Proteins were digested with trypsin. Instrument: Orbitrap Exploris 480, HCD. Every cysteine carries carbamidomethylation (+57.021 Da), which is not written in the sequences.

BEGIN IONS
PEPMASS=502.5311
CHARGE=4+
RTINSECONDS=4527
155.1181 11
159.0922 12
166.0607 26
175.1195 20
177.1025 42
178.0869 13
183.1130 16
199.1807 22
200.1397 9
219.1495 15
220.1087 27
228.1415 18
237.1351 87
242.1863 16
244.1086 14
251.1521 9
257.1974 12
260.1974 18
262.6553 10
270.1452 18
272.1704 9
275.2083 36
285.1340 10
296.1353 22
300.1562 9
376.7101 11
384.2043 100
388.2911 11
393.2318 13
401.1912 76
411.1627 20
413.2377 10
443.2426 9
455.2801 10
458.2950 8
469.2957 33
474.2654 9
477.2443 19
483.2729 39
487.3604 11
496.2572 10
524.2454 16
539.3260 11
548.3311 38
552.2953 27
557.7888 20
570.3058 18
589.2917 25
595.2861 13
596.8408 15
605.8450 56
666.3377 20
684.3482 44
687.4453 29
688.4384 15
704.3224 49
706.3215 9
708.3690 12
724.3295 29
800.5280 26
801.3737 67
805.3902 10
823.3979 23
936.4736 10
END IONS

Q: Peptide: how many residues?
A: The peptide is 18 residues long.

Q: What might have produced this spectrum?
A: VHFVSNIDGTHLAEVLKK
How sure: 99%
Other contenders: nothing close

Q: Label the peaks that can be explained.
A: y(2) 275.2083 | y(3) 388.2911 | y(4) 487.3604 | y(6) 687.4453 | y(7) 800.5280 | y(8)²⁺ 469.2957 | y(10)²⁺ 548.3311 | y(11)²⁺ 605.8450 | b(2) 237.1351 | b(3) 384.2043 | b(4) 483.2729 | b(5) 570.3058 | b(6) 684.3482 | y(2)-H2O 257.1974 | y(10)-H2O²⁺ 539.3260 | y(11)-H2O²⁺ 596.8408 | b(5)-H2O 552.2953 | b(6)-H2O 666.3377 | a(4) 455.2801 | LK internal 242.1863 | HL internal 251.1521 | HF internal 285.1340 | GTH internal 296.1353 | AEV internal 300.1562 | DGTH internal 411.1627 | LAEV internal 413.2377

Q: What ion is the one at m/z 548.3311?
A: The ion y(10)²⁺ gives the peak at m/z 548.3311; it corresponds to the last 10 residues (GTHLAEVLKK), charge 2+.

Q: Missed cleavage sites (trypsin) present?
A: The peptide has 1, after K17.

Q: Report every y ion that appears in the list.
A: y2, y3, y4, y6, y7, y8, y10 and y11.

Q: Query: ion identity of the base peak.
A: The peak at m/z 384.2043 is the ion b(3), which here means the first 3 residues (VHF), charge 1+.